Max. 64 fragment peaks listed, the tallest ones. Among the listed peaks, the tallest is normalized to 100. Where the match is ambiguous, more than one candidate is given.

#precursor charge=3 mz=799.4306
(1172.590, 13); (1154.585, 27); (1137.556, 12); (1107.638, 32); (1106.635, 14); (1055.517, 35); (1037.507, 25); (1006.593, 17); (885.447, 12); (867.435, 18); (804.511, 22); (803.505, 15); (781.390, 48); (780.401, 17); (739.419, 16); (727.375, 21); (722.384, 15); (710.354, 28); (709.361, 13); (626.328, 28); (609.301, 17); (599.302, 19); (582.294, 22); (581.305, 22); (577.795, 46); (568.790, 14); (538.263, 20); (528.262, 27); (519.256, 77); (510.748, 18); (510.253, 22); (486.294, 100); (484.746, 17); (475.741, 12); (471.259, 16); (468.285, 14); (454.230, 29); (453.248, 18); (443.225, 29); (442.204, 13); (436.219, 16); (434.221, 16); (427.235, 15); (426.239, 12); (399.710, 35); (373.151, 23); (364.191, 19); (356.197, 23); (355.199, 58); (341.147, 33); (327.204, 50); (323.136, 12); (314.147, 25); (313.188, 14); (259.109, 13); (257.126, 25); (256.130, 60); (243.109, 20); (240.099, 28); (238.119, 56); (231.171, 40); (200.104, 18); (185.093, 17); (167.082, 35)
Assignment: QQTLQQASTSVLAQANQLPSAVL
Estimated probability: 90%
Close rivals: nothing close
PTMs: none; Chemical formula: C102H174N30O36; Precursor error: -0.3 ppm; Intensity explained: 52%; Bond coverage: 7 of 22; From protein: Flagellin (fliC, Q884Y7); Residues: 256-278; Measured neutral mass: 2395.270 Da; Peptide ends: one end was not made by the enzyme; Order not fixed by the main ion series: T3-L4, A7-S8, T9-V11, L12-L18, P19-A21, V22-L23
Peak annotations: 231.171 [y2] | 486.294 [y5] | 257.126 [b2] | 471.259 [b4] | 727.375 [b6] | 885.447 [b8] | 1172.590 [b11] | 468.285 [y5-H2O] | 240.099 [b2-NH3] | 341.147 [b3-NH3] | 453.248 [b4-H2O] | 454.230 [b4-NH3] | 581.305 [b5-H2O] | 582.294 [b5-NH3] | 709.361 [b6-H2O] | 710.354 [b6-NH3] | 780.401 [b7-H2O] | 781.390 [b7-NH3] | 867.435 [b8-H2O] | 1055.517 [b10-H2O] | 1154.585 [b11-H2O] | 238.119 [internal-PSA-H2O] | 256.130 [internal-PSA] | 313.188 [internal-LAQ] | 314.147 [internal-QAN] | 355.199 [internal-PSAV] | 356.197 [internal-NQL] | 426.239 [internal-QLPS] | 427.235 [internal-ANQL] | 442.204 [internal-QANQ]

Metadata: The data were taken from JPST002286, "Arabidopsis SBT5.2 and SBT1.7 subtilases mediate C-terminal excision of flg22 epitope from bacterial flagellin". Apoplastic fluid or o-chlorophenol-extracted culture medium proteins (or gel pieces) reduced with TCEP, alkylated, Lys-C/trypsin digested, C18 desalted; flagellin digests extracted without trypsin. Nano-LC C18, Q Exactive DDA, HCD top10. Digestion protease: trypsin. MS/MS on Q Exactive, fragmentation by HCD.